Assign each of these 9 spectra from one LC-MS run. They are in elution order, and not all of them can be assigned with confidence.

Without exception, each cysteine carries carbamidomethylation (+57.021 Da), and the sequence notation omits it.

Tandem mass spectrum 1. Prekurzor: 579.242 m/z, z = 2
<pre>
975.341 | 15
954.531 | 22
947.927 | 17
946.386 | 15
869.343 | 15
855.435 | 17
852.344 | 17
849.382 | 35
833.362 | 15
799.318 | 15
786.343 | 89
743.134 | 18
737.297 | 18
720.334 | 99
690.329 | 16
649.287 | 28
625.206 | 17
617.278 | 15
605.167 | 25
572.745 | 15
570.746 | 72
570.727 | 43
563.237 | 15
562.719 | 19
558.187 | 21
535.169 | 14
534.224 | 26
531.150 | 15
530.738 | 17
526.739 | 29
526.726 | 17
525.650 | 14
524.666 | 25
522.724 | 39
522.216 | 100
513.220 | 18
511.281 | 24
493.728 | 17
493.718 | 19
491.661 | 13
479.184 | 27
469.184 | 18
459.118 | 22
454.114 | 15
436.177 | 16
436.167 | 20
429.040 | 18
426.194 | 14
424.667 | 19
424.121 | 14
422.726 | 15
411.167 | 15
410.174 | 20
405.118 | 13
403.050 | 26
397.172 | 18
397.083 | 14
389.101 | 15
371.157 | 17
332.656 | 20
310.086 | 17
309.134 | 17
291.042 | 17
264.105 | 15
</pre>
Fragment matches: 649.287 is y6, 786.343 is y7, 946.386 is y8, 522.216 is y9++, 570.727 is precursor-NH3++
Ranked matches:
1. NPCHN(deam)GGLCK	long shot, 30%

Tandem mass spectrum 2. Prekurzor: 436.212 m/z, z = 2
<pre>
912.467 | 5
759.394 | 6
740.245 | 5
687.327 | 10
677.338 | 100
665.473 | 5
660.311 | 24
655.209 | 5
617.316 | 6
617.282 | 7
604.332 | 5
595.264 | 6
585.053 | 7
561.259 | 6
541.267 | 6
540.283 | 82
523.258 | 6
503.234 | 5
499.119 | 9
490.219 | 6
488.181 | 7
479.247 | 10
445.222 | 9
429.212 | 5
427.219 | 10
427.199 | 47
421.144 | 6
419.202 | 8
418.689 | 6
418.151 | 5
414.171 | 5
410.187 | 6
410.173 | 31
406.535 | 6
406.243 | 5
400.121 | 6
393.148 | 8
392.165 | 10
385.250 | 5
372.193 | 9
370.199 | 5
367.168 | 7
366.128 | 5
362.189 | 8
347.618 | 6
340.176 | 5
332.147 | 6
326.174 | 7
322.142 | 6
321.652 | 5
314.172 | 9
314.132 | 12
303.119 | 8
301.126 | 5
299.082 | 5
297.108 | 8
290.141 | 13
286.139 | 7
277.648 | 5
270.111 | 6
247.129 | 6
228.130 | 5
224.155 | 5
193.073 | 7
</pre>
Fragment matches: 290.141 is y2, 427.199 is y3, 540.283 is y4, 677.338 is y5, 332.147 is b3, 445.222 is b4, 410.173 is y3-NH3, 523.258 is y4-NH3, 660.311 is y5-NH3, 314.132 is b3-H2O, 427.219 is b4-H2O
Ranked matches:
1. GHHIHDR	very likely, 95%
Modified residues: none | Intensity explained: 51% | Backbone bonds with an ion: 4 of 6 | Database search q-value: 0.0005

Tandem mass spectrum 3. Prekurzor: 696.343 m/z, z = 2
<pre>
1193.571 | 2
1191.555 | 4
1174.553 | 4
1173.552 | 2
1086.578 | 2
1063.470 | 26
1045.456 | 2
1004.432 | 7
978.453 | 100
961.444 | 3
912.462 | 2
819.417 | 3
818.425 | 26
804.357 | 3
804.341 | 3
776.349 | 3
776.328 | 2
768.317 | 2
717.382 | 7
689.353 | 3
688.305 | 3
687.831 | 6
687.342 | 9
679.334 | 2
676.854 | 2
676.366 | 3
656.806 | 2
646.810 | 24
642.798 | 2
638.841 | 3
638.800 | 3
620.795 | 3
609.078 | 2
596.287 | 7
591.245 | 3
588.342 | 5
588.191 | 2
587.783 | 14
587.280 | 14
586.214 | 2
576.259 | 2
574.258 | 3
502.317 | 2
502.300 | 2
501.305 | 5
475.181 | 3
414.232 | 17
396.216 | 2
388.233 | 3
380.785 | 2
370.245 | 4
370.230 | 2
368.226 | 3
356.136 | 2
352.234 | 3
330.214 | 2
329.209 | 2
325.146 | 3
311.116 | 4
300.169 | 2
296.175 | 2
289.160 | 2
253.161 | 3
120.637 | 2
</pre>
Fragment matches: nothing assigned
Ranked matches: no confident match

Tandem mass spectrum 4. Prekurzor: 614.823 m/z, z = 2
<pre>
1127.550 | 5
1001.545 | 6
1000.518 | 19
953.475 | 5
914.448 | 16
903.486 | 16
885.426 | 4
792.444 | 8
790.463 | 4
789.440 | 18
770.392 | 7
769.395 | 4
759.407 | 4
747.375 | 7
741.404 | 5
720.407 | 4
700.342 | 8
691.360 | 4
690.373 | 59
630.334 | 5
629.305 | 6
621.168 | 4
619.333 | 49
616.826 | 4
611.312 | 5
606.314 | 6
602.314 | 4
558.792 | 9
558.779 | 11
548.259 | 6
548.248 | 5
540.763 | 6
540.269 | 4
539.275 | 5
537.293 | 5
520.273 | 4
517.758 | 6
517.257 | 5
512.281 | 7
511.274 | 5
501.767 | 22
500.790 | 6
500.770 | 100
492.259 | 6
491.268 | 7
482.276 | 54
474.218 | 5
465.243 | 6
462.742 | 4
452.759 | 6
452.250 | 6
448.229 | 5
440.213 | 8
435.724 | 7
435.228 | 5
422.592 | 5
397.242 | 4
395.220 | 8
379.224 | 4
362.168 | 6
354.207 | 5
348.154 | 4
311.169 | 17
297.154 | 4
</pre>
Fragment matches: 482.276 is y4, 619.333 is y5, 690.373 is y6, 789.440 is y7, 395.220 is y7++, 903.486 is y8, 452.250 is y8++, 1000.518 is y9, 500.770 is y9++, 440.213 is b4, 539.275 is b5, 747.375 is b7, 465.243 is y4-NH3, 602.314 is y5-NH3, 492.259 is y9-NH3++, 606.314 is precursor-NH3++, 311.169 is internal PNV
Ranked matches:
1. LDPNVAHHLGR	near certain, 99%
Modified residues: none | Intensity explained: 58% | Backbone bonds with an ion: 6 of 10 | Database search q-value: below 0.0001

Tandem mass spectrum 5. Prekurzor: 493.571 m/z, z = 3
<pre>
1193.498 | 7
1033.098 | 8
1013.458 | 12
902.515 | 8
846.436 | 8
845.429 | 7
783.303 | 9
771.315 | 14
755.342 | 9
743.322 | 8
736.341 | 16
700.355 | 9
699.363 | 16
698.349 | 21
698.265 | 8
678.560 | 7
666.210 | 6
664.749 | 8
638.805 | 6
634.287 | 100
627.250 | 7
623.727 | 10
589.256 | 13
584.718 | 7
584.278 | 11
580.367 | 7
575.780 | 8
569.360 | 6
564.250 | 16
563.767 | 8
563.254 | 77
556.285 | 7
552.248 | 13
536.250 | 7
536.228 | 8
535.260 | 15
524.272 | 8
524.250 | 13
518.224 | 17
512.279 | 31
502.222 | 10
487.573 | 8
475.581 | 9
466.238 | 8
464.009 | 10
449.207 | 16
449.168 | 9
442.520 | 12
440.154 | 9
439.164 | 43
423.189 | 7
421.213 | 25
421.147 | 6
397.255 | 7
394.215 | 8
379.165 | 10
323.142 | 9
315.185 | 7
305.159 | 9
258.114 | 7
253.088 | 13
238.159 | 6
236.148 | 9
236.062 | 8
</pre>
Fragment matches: 397.255 is y3, 512.279 is y4, 698.349 is y5, 845.429 is y6, 584.278 is y9++, 449.207 is b4, 563.254 is b5, 634.287 is b6, 1013.458 is y8-NH3, 575.780 is y9-NH3++, 421.213 is a4, 535.260 is a5, 487.573 is precursor-H2O+++, 323.142 is internal HNA, 552.248 is internal WDHL
Ranked matches:
1. (pyro)-ETVHNAFWDHLK	likely, 75%

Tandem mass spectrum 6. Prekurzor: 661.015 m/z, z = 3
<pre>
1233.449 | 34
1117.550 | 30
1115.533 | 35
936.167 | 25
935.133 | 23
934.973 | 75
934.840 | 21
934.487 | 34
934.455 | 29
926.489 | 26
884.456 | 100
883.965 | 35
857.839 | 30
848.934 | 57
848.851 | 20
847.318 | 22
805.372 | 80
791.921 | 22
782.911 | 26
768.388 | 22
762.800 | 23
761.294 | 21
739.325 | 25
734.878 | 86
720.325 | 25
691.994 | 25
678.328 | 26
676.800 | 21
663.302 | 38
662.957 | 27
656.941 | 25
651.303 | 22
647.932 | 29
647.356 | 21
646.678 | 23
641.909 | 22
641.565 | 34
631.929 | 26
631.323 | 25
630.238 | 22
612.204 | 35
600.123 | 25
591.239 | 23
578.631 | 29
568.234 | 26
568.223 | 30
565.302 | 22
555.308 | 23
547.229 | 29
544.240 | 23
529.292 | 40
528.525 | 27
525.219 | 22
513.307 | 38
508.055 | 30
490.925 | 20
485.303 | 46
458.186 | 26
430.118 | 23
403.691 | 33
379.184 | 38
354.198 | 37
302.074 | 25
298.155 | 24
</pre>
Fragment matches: 647.356 is y6, 1115.533 is y12, 734.878 is y15++, 883.965 is y18++, 934.487 is y19++, 513.307 is b5, 782.911 is y16-NH3++
Ranked matches:
1. ITANLPQKPSGGT(-h2o)SICGGLK	long shot, 15%
2. ITANLPQKPS(-h2o)GGTSICGGLK	long shot, 10%
3. ITANLPQKPSGGTS(-h2o)ICGGLK	long shot, 10%
Same sequence; the site is what is uncertain.

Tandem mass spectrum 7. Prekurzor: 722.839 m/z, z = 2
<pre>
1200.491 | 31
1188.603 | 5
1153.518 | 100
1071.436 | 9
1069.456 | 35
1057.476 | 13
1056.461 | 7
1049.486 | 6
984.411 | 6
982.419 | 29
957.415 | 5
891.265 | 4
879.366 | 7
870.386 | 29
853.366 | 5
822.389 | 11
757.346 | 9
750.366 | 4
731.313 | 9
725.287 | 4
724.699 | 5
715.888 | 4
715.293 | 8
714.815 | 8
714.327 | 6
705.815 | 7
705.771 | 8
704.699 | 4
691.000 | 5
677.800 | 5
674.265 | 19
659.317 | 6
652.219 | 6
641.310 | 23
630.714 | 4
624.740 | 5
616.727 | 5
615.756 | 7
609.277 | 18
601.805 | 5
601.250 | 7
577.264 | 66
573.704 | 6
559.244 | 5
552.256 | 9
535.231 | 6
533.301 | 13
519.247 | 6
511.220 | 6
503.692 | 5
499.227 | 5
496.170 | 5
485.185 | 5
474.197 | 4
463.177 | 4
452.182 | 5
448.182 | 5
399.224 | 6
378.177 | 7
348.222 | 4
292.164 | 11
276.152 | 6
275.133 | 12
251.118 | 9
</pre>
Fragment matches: 276.152 is y2, 552.256 is y4, 609.277 is y5, 870.386 is y7, 1056.461 is y8, 1153.518 is y9, 577.264 is y9++, 641.310 is y10++, 292.164 is b2, 535.231 is y4-NH3, 853.366 is y7-NH3, 275.133 is b2-NH3, 714.327 is precursor-NH3++, 463.177 is internal GQ(deam)FE
Ranked matches:
1. YKPWNFGQ(deam)FEK	very likely, 90%
Modified residues: deamidation on Q8 | Intensity explained: 43% | Backbone bonds with an ion: 7 of 10 | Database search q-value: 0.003

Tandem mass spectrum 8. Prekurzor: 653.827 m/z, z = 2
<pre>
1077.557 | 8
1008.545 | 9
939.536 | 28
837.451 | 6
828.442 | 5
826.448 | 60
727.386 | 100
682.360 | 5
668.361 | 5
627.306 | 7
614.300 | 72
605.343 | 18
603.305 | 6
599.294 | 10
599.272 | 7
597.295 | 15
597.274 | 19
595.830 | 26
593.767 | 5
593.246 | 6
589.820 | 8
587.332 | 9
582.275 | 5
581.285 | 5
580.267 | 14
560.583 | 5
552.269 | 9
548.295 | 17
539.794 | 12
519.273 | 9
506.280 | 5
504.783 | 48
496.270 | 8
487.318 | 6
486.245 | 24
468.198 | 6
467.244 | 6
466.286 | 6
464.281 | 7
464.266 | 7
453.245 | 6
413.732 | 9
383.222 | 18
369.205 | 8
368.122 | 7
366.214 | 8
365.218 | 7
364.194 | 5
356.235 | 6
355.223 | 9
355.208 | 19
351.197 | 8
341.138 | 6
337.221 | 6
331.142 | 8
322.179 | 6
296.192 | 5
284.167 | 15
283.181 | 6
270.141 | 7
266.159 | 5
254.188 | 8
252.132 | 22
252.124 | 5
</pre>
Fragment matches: 284.167 is y2, 355.208 is y3, 486.245 is y4, 614.300 is y5, 727.386 is y6, 364.194 is y6++, 826.448 is y7, 413.732 is y7++, 939.536 is y8, 597.295 is y10++, 368.122 is b3, 580.267 is b5, 266.159 is y2-H2O, 597.274 is y5-NH3, 1008.545 is y9-H3PO4, 504.783 is y9-H3PO4++, 548.295 is y10-H3PO4++, 270.141 is b3-H3PO4, 383.222 is b4-H3PO4, 331.142 is internal QMA, 468.198 is internal QMAH
Ranked matches:
1. LSS(ph)LVIQMAHK	very likely, 90%
2. LS(ph)SLVIQMAHK	long shot, 5%
Same sequence; the site is what is uncertain.
Modified residues: phosphorylation on S3 | Intensity explained: 60% | Backbone bonds with an ion: 8 of 10

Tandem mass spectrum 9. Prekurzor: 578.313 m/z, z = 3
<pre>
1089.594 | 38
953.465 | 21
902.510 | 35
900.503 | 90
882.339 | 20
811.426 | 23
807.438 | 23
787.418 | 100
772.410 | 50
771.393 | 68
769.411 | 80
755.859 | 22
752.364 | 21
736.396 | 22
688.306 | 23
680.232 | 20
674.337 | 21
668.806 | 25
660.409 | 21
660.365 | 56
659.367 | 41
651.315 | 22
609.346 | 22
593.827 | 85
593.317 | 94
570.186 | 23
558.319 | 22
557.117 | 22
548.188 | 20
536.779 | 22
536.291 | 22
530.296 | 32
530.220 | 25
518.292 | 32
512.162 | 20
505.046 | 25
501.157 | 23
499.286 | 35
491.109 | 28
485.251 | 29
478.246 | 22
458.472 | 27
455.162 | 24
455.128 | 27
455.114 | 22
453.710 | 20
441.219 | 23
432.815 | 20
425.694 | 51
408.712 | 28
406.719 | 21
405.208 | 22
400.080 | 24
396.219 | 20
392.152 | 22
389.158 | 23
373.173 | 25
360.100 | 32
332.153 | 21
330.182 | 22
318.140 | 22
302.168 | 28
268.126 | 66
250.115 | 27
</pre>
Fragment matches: 558.319 is y6, 659.367 is y7, 330.182 is y7++, 787.418 is y8, 900.503 is y9, 593.317 is y12++, 769.411 is y8-H2O, 536.291 is y11-NH3++, 530.296 is b5-H2O, 302.168 is internal TLS
Ranked matches:
1. VTLSFPSTLQTGT(-h2o)GTLK	long shot, 20%
2. VTLSFPSTLQTGTGT(-h2o)LK	long shot, 15%
Same sequence; the site is what is uncertain.

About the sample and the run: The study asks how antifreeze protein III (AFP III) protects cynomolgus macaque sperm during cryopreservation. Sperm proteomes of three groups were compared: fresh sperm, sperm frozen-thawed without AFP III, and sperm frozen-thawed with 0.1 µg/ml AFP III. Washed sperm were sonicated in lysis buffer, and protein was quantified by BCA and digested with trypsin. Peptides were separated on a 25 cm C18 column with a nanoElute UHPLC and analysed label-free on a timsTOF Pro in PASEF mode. Cleavage enzyme: trypsin. The instrument was timsTOF Pro.